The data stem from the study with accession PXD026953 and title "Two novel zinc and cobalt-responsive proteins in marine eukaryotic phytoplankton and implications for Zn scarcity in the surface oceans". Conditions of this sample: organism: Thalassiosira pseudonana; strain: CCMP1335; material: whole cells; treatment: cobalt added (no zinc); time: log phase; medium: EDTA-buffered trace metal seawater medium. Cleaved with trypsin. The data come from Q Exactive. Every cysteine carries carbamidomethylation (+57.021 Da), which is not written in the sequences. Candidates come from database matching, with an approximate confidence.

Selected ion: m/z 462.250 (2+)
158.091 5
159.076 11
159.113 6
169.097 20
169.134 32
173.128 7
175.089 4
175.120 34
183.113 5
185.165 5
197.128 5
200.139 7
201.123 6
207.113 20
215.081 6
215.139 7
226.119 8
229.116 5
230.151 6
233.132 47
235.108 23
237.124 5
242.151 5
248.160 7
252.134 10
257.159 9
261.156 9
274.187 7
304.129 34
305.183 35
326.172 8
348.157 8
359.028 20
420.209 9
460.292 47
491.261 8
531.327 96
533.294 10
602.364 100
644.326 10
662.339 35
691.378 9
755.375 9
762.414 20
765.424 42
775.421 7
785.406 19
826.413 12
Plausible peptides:
1. GTYAASVVR (0.99)
Monoisotopic mass: 922.4872 Da | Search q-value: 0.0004 | Order not shown by the fragments: G1-T2, S6-V7
Fragment ions: 602.364 y6 | 531.327 y5 | 460.292 y4 | 765.424 y7 | 304.129 b3-H2O | 175.120 y1 | 235.108 int YA | 207.113 int YA-CO | 159.076 b2 | 257.159 y2-NH3 | 274.187 y2 | 158.091 y1-NH3